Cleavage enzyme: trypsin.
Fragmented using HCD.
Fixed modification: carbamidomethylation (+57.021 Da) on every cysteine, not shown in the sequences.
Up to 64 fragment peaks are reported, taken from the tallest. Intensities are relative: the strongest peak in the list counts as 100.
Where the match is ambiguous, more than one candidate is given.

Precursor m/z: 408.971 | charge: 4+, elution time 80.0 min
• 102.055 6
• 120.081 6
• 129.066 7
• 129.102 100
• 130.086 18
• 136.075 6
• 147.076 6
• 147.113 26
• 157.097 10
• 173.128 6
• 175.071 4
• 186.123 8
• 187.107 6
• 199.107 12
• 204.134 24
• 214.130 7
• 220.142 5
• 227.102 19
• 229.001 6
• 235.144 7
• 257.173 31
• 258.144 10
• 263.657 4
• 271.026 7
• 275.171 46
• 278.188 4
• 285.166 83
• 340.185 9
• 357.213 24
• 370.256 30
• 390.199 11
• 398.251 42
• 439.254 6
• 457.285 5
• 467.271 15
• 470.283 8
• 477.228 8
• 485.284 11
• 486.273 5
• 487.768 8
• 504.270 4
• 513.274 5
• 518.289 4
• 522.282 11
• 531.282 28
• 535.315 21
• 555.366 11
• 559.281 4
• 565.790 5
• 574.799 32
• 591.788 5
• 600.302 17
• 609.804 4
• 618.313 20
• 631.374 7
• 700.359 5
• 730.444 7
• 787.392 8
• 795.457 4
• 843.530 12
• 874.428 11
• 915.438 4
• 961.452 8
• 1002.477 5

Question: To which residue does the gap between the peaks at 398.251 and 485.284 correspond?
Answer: The gap amounts to 87.033; the matching residue is serine (S) at residue mass 87.032.

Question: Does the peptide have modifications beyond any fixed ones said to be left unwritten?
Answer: No, none to report.

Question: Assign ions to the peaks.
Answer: 147.113 y1, 204.134 y2, 275.171 y3, 390.199 y4, 477.228 y5, 487.768 y9 2+, 531.282 y10 2+, 574.799 y11 2+, 618.313 y12 2+, 214.130 b2, 285.166 b3, 398.251 b4, 485.284 b5, 522.282 b10 2+, 129.102 y1-H2O, 130.086 y1-NH3, 186.123 y2-H2O, 187.107 y2-NH3, 258.144 y3-NH3, 565.790 y11-H2O 2+, 609.804 y12-NH3 2+, 467.271 b5-H2O, 513.274 b10-H2O 2+, 257.173 a3, 370.256 a4, 457.285 a5, 129.066 internal-GA, 147.076 internal-SS-CO, 175.071 internal-SS

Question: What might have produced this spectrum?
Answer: {"RGALSSSLRDLSDAGK": "99%"}

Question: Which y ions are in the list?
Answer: y1, y2, y3, y4, y5, y9, y10, y11 and y12.

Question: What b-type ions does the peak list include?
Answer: b2, b3, b4, b5 and b10.

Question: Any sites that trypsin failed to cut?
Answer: The count is 2, after R1 and R9.

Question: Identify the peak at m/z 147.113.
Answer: Peak at m/z 147.113, assigned y1: the last residue (K), charge 1+.